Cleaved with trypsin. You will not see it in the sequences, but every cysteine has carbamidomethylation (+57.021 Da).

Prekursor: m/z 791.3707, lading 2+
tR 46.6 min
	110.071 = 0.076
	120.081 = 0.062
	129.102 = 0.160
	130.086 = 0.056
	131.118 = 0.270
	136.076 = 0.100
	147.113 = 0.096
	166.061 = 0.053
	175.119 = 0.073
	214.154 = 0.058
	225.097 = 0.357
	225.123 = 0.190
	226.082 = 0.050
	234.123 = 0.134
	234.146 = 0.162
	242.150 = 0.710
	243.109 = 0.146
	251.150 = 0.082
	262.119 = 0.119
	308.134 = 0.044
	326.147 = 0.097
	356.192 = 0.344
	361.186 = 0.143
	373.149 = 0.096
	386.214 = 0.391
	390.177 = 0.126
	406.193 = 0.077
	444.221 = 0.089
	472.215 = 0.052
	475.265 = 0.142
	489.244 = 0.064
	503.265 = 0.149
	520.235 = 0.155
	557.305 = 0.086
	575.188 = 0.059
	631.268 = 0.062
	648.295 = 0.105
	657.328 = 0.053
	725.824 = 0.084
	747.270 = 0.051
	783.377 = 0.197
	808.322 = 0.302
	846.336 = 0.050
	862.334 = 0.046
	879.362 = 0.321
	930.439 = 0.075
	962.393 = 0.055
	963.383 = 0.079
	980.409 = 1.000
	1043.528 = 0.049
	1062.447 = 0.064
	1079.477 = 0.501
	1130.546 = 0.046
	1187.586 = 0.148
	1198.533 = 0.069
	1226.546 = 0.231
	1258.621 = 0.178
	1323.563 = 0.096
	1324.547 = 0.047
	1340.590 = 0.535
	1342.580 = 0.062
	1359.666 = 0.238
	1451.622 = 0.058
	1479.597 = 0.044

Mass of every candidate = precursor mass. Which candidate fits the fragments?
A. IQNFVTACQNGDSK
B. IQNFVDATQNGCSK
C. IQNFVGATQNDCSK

IQNFVTACQNGDSK (A). Matches (b and y ions) = 14 for A, 9 for B and 9 for C.

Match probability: 99%
Peaks accounted for:
- Imm-F, 120.081
- y1-H2O, 129.102
- y1-NH3, 130.086
- y1, 147.113
- a2, 214.154
- b2-NH3, 225.123
- int(NF-CO), 234.123
- y2, 234.146
- b2, 242.150
- int(QN), 243.109
- int(NF), 262.119
- b3, 356.192
- int(NFV), 361.186
- int(QNF), 390.177
- y4, 406.193
- a4, 475.265
- int(QNFV), 489.244
- b4, 503.265
- y5, 520.235
- y6-NH3, 631.268
- y6, 648.295
- y13-H2O^2, 725.824
- y7, 808.322
- y8-NH3, 862.334
- y8, 879.362
- y9-H2O, 962.393
- y9-NH3, 963.383
- y9, 980.409
- y10-NH3, 1062.447
- y10, 1079.477
- y11, 1226.546
- y12-NH3, 1323.563
- y12, 1340.590
- y13-NH3, 1451.622